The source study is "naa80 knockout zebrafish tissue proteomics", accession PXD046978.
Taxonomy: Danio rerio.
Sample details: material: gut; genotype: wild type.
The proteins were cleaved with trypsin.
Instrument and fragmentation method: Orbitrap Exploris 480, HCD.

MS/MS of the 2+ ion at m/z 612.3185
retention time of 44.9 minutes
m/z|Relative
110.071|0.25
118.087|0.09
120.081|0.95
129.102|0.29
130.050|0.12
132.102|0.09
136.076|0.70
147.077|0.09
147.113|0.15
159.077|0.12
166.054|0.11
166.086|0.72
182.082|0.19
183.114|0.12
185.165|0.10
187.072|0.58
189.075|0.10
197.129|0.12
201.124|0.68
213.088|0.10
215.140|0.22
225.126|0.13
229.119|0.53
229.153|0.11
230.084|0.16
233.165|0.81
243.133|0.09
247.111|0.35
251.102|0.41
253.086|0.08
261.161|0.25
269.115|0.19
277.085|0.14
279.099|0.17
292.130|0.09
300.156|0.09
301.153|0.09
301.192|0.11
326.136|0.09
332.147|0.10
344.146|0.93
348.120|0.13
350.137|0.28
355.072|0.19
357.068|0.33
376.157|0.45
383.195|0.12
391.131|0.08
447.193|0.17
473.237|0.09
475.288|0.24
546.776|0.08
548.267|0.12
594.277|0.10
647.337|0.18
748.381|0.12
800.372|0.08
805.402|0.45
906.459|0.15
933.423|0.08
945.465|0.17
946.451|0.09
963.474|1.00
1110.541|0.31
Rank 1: IFGTGTGDSQIK
ID confidence: almost certain
Other possibilities: none found
Molecular formula: C53H86N14O19
Monoisotopic mass: 1222.6194 Da
Matched intensity: 34%
Cleavages seen: 8 of 11
Protein: Pre-mRNA-processing factor 19 (prpf19, Q7ZV92)
Residues: 365-376
Species: Danio rerio
Specificity: one end was not made by the enzyme
Annotated peaks: 147.113 y1; 475.288 y4; 647.337 y6; 748.381 y7; 805.402 y8; 906.459 y9; 963.474 y10; 1110.541 y11; 261.161 b2; 129.102 y1-H2O; 945.465 y10-H2O; 946.451 y10-NH3; 473.237 y10-H2O 2+; 546.776 y11-H2O 2+; 233.165 a2; 120.081 immonium F